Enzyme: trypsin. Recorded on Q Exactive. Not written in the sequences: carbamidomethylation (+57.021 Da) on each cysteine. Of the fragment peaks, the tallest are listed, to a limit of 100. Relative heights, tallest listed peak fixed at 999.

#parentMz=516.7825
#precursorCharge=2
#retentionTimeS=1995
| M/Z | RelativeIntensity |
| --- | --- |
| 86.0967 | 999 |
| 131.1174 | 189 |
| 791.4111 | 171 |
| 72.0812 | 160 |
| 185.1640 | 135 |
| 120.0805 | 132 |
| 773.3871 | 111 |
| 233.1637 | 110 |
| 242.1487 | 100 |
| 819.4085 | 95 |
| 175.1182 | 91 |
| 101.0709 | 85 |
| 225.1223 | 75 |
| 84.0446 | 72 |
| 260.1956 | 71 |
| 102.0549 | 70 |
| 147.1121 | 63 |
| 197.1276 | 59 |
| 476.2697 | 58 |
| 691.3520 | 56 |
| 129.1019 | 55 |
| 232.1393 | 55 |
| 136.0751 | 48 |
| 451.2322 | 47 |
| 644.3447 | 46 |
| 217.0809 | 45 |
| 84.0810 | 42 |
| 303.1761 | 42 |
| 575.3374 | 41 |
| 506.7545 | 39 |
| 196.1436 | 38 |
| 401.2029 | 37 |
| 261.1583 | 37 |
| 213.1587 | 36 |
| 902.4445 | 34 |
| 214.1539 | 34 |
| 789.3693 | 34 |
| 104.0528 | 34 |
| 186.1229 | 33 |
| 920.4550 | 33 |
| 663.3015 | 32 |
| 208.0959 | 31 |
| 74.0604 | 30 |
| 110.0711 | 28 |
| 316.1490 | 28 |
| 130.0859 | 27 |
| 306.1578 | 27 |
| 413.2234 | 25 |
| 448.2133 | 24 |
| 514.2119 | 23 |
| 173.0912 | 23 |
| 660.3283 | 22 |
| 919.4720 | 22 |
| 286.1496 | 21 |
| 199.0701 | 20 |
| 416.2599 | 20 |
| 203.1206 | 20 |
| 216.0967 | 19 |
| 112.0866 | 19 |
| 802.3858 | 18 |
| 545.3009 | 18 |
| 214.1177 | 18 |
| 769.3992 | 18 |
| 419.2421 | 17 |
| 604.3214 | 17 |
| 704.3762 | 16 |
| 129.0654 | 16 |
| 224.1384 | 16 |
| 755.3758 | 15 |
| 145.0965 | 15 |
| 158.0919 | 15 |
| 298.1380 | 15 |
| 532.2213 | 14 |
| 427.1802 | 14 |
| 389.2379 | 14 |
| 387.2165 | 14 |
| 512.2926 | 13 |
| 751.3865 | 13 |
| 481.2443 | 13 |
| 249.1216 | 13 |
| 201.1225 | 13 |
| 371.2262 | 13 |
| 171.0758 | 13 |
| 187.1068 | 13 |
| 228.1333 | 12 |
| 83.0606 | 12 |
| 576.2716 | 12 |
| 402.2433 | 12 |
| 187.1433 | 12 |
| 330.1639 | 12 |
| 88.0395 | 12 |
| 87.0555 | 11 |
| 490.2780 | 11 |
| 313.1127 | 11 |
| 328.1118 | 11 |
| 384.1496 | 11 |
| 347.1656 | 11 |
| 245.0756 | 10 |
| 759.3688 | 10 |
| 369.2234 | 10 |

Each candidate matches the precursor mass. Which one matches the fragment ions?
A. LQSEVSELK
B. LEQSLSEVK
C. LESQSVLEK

Answer: A
Series b and y, matched ions: 9 for A, 3 for B and 5 for C.

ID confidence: 99%
Matched peaks: 72.08 is imm. V | 84.04 is imm. E-18 | 84.08 is imm. K-17 | 86.10 is imm. L/I | 101.07 is imm. Q | 102.05 is imm. E | 129.10 is y1-18 | 130.09 is y1-17 | 147.11 is y1 | 187.11 is int(VS) | 199.07 is int(SE-18) | 214.15 is a2 | 216.10 is int(QS) | 217.08 is int(SE) | 224.14 is b2-18 | 225.12 is b2-17 | 242.15 is b2 | 260.20 is y2 | 298.14 is int(SEV-18) | 316.15 is int(SEV) | 330.16 is int(SEL) | 371.23 is y3-18 | 389.24 is y3 | 451.23 is y8-18^2+ | 476.27 is y4 | 575.34 is y5 | 704.38 is y6 | 791.41 is y7 | 902.44 is y8-17 | 919.47 is y8
Likely co-fragmented peptide: QLEDEIQR, 2+, precursor 515.76. Ions: 175.12 is y1 | 303.18 is y2 | 416.26 is y3 | 545.30 is y4 | 660.33 is y5 | 789.37 is y6